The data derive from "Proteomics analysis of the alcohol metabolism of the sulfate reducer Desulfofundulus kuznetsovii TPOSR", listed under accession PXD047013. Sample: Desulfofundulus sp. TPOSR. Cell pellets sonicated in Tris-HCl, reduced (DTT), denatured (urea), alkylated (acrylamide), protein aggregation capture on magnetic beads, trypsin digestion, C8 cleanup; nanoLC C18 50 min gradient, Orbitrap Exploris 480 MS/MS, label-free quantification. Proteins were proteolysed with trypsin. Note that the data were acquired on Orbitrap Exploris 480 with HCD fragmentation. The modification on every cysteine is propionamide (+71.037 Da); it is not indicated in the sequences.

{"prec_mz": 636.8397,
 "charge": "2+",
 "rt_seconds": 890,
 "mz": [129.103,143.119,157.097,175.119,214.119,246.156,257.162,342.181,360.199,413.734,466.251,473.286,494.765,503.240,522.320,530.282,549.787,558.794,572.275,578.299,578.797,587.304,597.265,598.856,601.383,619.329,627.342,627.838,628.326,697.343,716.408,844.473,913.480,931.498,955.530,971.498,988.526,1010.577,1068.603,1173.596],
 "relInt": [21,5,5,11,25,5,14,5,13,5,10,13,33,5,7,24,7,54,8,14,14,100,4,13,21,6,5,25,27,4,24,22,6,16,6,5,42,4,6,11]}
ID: VGGAGSQDKINAR
Probability: 99%
Mods: none
Calculated monoisotopic mass: 1271.6582 Da
Error: +5.2 ppm
Explained intensity: 86%
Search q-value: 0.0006
Stretches of unproven order: none
Annotated peaks:
y1+ 175.119
y2+ 246.156
y3+ 360.199
y4+ 473.286
y5+ 601.383
y6+ 716.408
y7+ 844.473
y8+ 931.498
y8++ 466.251
y9+ 988.526
y9++ 494.765
y10++ 530.282
y11++ 558.794
y12+ 1173.596
y12++ 587.304
b2+ 157.097
b3+ 214.119
b5+ 342.181
b10+ 913.480
b12++ 549.787
y7-H2O++ 413.734
y9-NH3+ 971.498
y12-H2O++ 578.299
y12-NH3++ 578.797
a2+ 129.103
p-H2O++ 627.838
p-NH3++ 628.326